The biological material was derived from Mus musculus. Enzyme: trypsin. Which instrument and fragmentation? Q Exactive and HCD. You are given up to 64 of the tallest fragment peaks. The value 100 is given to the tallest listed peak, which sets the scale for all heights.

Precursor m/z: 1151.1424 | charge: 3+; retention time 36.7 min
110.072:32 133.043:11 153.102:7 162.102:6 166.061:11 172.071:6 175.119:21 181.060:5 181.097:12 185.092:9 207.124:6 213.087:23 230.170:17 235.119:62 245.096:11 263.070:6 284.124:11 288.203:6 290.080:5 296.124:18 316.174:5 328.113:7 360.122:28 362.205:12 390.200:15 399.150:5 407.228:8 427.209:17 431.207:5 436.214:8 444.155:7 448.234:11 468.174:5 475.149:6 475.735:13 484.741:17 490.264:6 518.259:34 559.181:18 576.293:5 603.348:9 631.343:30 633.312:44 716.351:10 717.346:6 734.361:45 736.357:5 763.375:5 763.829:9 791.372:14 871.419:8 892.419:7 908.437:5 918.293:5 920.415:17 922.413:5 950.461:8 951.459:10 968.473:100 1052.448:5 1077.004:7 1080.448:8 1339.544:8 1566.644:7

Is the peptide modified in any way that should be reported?
Yes, the peptide carries a TMT 6/10/11-plex tag on the N-terminus, carbamidomethylation on C1, carbamidomethylation on C4, carbamidomethylation on C6, oxidation on M13, carbamidomethylation on C18 and carbamidomethylation on C25.

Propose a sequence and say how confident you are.
(tmt)-C(cam)QLC(cam)EC(cam)SGNIDPM(ox)DPDAC(cam)DPHTGQC(cam)LR [99%]

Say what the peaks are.
110.072: imm(H)
133.043: imm(C(cam))
172.071: internal GN
175.119: y1
185.092: internal DP-CO
207.124: internal PH-CO
213.087: internal DP
230.170: intact tag
235.119: internal PH
245.096: internal PM(ox)
263.070: internal M(ox)D
284.124: internal PDA
288.203: y2
290.080: internal C(cam)E
328.113: internal DPD
360.122: internal DPM(ox)
362.205: a1
390.200: b1
399.150: internal DPDA
427.209: y7-H2O++
431.207: y3-NH3
436.214: y7++
444.155: internal PDAC(cam)
448.234: y3
475.149: internal DPM(ox)D
475.735: y8-H2O++
484.741: y8++
490.264: a2
518.259: b2
559.181: internal PDAC(cam)D
576.293: y4
603.348: a3
631.343: b3
633.312: y5
716.351: y6-H2O
734.361: y6
763.375: a4
763.829: y13++
791.372: b4
871.419: y7
892.419: a5
920.415: b5
950.461: y8-H2O
968.473: y8
1052.448: a6
1080.448: b6
1566.644: b11

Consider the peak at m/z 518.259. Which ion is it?
The ion b2 accounts for m/z 518.259: the first 2 residues (CQ), charge 1+.

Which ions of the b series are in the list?
b1, b2, b3, b4, b5, b6 and b11.